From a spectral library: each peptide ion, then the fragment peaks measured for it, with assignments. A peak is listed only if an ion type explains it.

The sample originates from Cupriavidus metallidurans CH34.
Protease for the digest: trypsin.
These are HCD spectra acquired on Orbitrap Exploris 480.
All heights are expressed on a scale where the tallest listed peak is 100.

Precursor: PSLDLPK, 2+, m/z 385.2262
84.081, 19% [imm. K-NH3];
86.097, 21% [imm. L/I];
101.107, 5% [imm. K];
129.102, 17% [y(1)-H2O];
130.086, 7% [y(1)-NH3];
147.113, 19% [y(1)];
157.097, 19% [a(2)];
167.082, 8% [b(2)-H2O];
173.128, 4% [SL-CO internal];
185.092, 20% [b(2)];
201.124, 8% [SL internal];
211.143, 4% [LP internal];
226.155, 19% [y(2)-H2O];
229.119, 3% [LD internal];
244.165, 100% [y(2)];
280.166, 4% [b(3)-H2O];
298.177, 4% [b(3)];
316.150, 33% [SLD internal];
357.250, 12% [y(3)];
395.192, 4% [b(4)-H2O];
413.203, 33% [b(4)];
472.275, 5% [y(4)];
498.292, 7% [a(5)];
526.289, 6% [b(5)];
585.364, 8% [y(5)];
672.390, 38% [y(6)]
Estimated confidence: 99%